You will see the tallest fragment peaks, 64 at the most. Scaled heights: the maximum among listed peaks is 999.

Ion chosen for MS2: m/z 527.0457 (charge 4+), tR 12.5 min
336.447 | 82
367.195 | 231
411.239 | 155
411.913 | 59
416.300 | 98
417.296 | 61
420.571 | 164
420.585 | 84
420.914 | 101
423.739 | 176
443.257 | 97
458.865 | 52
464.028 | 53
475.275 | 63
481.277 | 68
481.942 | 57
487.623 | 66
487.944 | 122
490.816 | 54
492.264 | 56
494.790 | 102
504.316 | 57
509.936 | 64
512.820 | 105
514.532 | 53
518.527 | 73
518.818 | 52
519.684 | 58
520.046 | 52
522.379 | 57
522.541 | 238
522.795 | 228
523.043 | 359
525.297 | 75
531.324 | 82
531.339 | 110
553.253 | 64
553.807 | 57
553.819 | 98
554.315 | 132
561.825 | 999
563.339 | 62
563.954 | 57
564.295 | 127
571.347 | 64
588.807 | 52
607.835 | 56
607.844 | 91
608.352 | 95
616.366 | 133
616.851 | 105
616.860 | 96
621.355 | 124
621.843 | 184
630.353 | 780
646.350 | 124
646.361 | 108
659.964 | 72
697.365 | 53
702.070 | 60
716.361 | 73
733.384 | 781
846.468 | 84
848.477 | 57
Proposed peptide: ERRKPLNIDHLSDDKLR
Confidence: very likely, 90%
Lower-ranked matches: n/a
Modifications: none; Calculated monoisotopic mass: 2104.1501 Da; Share of listed intensity explained: 58%; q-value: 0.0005; Protein's organism: Mus musculus; Measured neutral mass: 2104.154 Da
Peak labels:
367.20  y6++
416.30  y3
420.57  b10+++
423.74  y7++
492.26  y8++
504.32  b8++
522.54  precursor-H2O++++
522.80  precursor-NH3++++
523.04  precursor-NH3++++ 13C
531.32  y4
561.83  b9++
563.95  b14+++
621.36  b10-H2O++
621.84  b10-NH3++
630.35  b10++
646.35  y5
716.36  y6-NH3
733.38  y6
846.47  y7

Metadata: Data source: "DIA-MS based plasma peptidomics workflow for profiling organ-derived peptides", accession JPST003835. Derived from Mus musculus. Sample conditions: material: muscle; extract: endogenous peptide extract. No protease step here; the peptides were measured undigested. Acquisition was done on timsTOF HT.